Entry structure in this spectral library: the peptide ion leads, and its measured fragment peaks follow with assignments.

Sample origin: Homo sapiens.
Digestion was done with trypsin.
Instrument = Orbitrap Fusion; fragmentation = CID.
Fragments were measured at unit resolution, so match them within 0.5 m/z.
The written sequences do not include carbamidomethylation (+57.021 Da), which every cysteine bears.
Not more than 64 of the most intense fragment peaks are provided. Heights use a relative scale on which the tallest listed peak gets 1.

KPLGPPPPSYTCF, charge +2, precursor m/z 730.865
133.0:0.07, 326.1:0.33 "y2", 339.2:0.12 "b3", 427.3:0.09, 510.9:0.07, 521.3:0.09, 536.0:0.09, 548.6:0.07,
559.4:0.17, 560.4:0.07, 561.3:0.08, 568.6:0.19, 574.8:0.07, 576.8:0.25, 584.5:0.10, 585.2:0.07,
590.3:0.11 "b6 or y4", 601.2:0.11, 603.3:0.07, 608.2:0.08, 615.0:0.09, 624.0:0.07, 625.1:0.12, 631.4:0.08,
634.1:0.10, 639.6:1.00, 640.5:0.15, 648.5:0.14 "b12^2", 653.2:0.11, 658.2:0.07, 660.3:0.07 "y5-NH3", 665.1:0.09,
666.1:0.08, 673.3:0.08, 674.6:0.13, 682.0:0.12, 682.9:0.08, 699.6:0.12, 714.1:0.08, 721.8:0.08 "precursor-H2O^2",
722.7:0.18, 723.4:0.10, 725.5:0.07, 733.3:0.08, 746.4:0.08, 766.4:0.09 "b8-H2O", 788.5:0.08, 871.5:0.15 "b9",
872.7:0.07, 902.5:0.09, 1016.7:0.07, 1017.6:0.09, 1034.5:0.24 "b10", 1035.7:0.20 "b10 isotope", 1036.7:0.08, 1064.5:0.07,
1065.4:0.13 "y9", 1066.6:0.08 "y9 isotope", 1091.6:0.07, 1118.5:0.07 "b11-NH3", 1135.7:0.45 "b11", 1136.7:0.32 "b11 isotope", 1137.7:0.11, 1181.6:0.09
Est. probability: 0.99

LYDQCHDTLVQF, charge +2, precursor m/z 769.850
136.0:0.05 "Y immonium", 166.1:0.05 "y1", 228.1:0.10, 231.1:0.05, 249.2:0.12 "a2", 276.1:0.37 "y2-H2O", 277.1:0.50 "b2", 278.1:0.08,
294.2:0.27 "y2", 295.2:0.05, 393.2:0.07 "y3", 508.5:0.05, 517.4:0.17 "b8^2", 550.5:0.05, 551.4:0.04, 560.0:0.29,
560.8:0.06, 565.0:0.05, 566.1:0.05, 567.1:0.09, 574.0:0.18 "b9^2 or y9^2", 609.5:0.13, 614.6:0.05, 622.6:0.04,
623.5:0.11, 624.5:0.04, 632.1:0.08 "y10^2", 687.7:0.13, 688.4:0.05, 761.6:0.05, 854.4:0.04, 870.4:0.06,
871.4:0.04, 932.3:0.10 "b7", 969.4:0.07, 970.5:0.06, 983.5:0.05, 1015.3:0.07 "b8-H2O", 1016.4:0.06, 1033.4:0.23 "b8",
1034.4:0.19 "b8 isotope", 1035.5:0.05, 1097.5:0.07, 1098.5:0.06, 1118.6:0.06 "a9", 1119.5:0.05, 1128.5:0.16 "b9-H2O", 1129.4:0.13,
1130.4:0.06, 1132.5:0.05, 1133.5:0.06, 1146.5:0.52 "b9", 1147.5:0.52 "y9", 1148.5:0.19 "y9 isotope", 1217.6:0.05 "a10", 1218.6:0.06,
1227.6:0.04 "b10-H2O", 1228.5:0.08 "b10-NH3", 1245.6:0.75 "b10", 1246.5:1.00, 1247.6:0.32, 1262.5:0.10 "y10", 1263.6:0.07 "y10 isotope", 1374.6:0.04
Est. probability: 0.99

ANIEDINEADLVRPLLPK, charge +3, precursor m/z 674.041
186.1:0.21 "b2", 244.2:0.17 "y2", 245.2:0.04, 254.1:0.07, 299.2:0.08 "b3", 300.2:0.06, 358.0:0.05, 472.4:0.04,
509.4:0.04, 517.5:0.05, 526.2:0.06, 543.4:0.04, 546.1:0.04, 557.5:0.05, 561.6:0.05, 567.4:0.08 "y5",
572.9:0.04, 597.9:0.04, 607.6:0.07, 612.6:0.14 "y16^3", 617.3:0.05, 618.1:0.05, 619.1:0.04, 624.4:0.05,
626.1:0.08 "y11^2", 636.1:0.04, 639.3:0.05 "b6-NH3", 647.7:0.05, 663.9:0.04, 666.1:0.05, 668.2:0.04, 669.1:0.05,
683.1:0.34 "y12^2", 684.0:0.11, 689.7:0.05, 723.6:0.06 "y6", 724.5:0.07, 725.4:0.06, 731.7:0.08, 739.7:0.25 "y13^2",
740.7:0.12, 750.4:0.04, 776.4:0.06, 789.3:0.06, 795.5:0.05, 797.2:0.83 "y14^2", 798.1:0.45, 823.5:0.04,
827.7:0.04, 831.5:0.05, 853.1:0.23, 854.1:0.08, 861.8:1.00 "y15^2", 862.6:0.84, 866.6:0.05, 869.5:0.04,
880.3:0.04, 918.2:0.37 "y16^2", 919.2:0.40, 926.9:0.04, 937.9:0.04, 981.6:0.05, 1121.8:0.08 "y10", 1122.7:0.04 "y10 isotope"
Est. probability: 0.99